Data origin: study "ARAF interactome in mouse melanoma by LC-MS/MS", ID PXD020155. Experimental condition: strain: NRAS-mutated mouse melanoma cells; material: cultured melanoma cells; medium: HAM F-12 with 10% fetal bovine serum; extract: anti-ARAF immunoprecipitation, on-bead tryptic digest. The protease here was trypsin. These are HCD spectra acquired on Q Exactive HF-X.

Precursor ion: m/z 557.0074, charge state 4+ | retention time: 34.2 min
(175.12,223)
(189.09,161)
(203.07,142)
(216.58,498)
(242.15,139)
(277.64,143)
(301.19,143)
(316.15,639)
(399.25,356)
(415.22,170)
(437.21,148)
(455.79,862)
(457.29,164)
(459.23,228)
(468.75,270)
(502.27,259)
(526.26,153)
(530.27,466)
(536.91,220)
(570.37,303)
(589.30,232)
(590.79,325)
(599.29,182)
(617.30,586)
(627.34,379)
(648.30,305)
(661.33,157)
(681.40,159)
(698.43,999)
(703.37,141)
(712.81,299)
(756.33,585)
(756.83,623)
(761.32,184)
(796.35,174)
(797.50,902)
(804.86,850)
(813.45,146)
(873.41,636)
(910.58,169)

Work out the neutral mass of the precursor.
M = (m/z − 1.00728) × 4 = 2224.000 Da.

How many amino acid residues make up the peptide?
Number of residues: 19.

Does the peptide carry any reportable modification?
The answer is no.

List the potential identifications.
#1 SRSQASPSEDEDTFELRDR (0.99)

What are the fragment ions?
y1 at 175.12, b4 at 459.23, y7++ at 468.75, a5 at 502.27, y8++ at 526.26, b5 at 530.27, y13+++ at 536.91, a6 at 589.30, y9++ at 590.79, b6-H2O at 599.29, b6 at 617.30, y10++ at 648.30, y11++ at 712.81, y12++ at 756.33, y12++ iso1 at 756.83, y13-NH3++ at 796.35, y13++ at 804.86
Probable co-eluting peptide: SDIVQLRGPK (2+, m/z 556.82): b2 at 203.07, y3 at 301.19, b3 at 316.15, b4 at 415.22, y4 at 457.29, y5 at 570.37, y6 at 698.43, y7 at 797.50, y8 at 910.58